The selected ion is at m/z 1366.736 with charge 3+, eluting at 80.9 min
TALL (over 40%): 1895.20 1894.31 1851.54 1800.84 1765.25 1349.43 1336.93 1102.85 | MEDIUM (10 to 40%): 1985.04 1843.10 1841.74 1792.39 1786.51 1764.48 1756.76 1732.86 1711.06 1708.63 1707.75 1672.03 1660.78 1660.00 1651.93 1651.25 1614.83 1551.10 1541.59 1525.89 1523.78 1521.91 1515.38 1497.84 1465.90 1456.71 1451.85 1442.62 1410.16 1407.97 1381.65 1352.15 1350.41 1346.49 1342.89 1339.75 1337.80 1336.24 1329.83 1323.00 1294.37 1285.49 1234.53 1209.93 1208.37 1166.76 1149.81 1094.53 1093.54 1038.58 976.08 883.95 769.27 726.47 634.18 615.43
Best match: ALIVTADANEAVALSARN(deam)IPGVTVVEAN(deam)GINVLDVVNHEK
Reliability: 70%
Alternative assignments: ALIVTADANEAVALSAR(cit)NIPGVTVVEAN(deam)GINVLDVVNHEK [5%]; ALIVTADAN(deam)EAVALSARNIPGVTVVEAN(deam)GINVLDVVNHEK [5%]
Too few site-determining ions to place the modification firmly.
Assignments for the first candidate:
726.47,y13 2+
976.08,y18 2+
1102.85,y21 2+
1149.81,y10-NH3
1166.76,y10
1336.93,y12
1337.80,y12 isotope
1451.85,y13
1465.90,y28 2+
1523.78,b31 2+
1551.10,y30 2+
1651.93,y15
1707.75,y33 2+
1756.76,y34-H2O 2+
1765.25,y34 2+
1786.51,b36 2+
1800.84,y35 2+
1851.54,y36 2+

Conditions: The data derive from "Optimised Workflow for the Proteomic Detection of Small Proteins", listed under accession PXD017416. Sample species: Bacillus subtilis subsp. subtilis str. 168. Sample conditions: strain: 168 trp+; material: cells (intracellular proteins); extract: Lys-C digest; method: LTQ Orbitrap Elite, CID. Precursor fragmentation: CID. Fragments were measured at unit resolution, so match them within 0.5 m/z.